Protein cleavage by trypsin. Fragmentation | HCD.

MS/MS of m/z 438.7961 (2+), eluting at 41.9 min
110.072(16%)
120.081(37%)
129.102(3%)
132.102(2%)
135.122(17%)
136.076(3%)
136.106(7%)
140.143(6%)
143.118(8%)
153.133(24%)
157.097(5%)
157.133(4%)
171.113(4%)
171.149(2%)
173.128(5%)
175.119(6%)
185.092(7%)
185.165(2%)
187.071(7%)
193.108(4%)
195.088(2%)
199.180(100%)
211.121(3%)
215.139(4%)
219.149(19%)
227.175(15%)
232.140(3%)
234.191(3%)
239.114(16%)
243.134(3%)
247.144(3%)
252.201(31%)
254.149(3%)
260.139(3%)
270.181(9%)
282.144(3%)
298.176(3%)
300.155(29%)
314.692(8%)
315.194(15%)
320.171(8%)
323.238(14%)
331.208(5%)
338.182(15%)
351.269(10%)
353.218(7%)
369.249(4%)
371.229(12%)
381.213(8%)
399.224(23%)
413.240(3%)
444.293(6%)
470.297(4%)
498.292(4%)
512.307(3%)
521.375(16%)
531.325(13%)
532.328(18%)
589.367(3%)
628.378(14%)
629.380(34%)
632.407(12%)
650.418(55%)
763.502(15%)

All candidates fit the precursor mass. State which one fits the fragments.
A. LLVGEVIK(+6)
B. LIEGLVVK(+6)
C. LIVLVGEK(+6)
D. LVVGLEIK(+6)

Answer: B
Counting the matched b and y ions gives 5 for A, 8 for B, 4 for C and 3 for D.

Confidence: secure
Fragment ions: 135.122 [y1-H2O]; 136.106 [y1-NH3]; 153.133 [y1]; 199.180 [a2]; 227.175 [b2]; 234.191 [y2-H2O]; 252.201 [y2]; 270.181 [int GLV]; 282.144 [int IEG-H2O]; 300.155 [int IEG]; 351.269 [y3]; 369.249 [int GLVV]; 399.224 [int EGLV]; 413.240 [b4]; 521.375 [y5]; 632.407 [y6-H2O]; 650.418 [y6]; 763.502 [y7]